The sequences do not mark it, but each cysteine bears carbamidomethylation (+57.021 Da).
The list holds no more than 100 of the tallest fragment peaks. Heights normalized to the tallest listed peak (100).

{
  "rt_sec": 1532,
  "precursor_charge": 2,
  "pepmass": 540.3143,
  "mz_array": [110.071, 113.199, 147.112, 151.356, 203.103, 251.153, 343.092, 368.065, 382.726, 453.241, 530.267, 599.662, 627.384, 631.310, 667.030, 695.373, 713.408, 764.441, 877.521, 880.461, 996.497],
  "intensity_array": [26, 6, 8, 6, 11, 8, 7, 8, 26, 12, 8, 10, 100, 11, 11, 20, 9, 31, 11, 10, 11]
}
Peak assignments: 110.07 = imm(H); 203.10 = b2; 251.15 = IH internal; 382.73 = y6 2+; 453.24 = b4; 627.38 = y5; 764.44 = y6; 877.52 = y7
Putative IDs:
1) TTIHPILER, 0.75

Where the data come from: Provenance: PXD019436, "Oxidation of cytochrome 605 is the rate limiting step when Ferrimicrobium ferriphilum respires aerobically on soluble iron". The sample was prepared from Ferrimicrobium acidiphilum DSM 19497. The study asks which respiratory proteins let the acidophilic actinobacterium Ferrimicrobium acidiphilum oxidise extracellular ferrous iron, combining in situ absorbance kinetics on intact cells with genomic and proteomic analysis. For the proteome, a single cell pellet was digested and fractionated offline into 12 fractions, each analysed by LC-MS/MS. Sample details: strain: DSM 19497; material: cells. The protease used was trypsin. These are HCD spectra acquired on Orbitrap Fusion.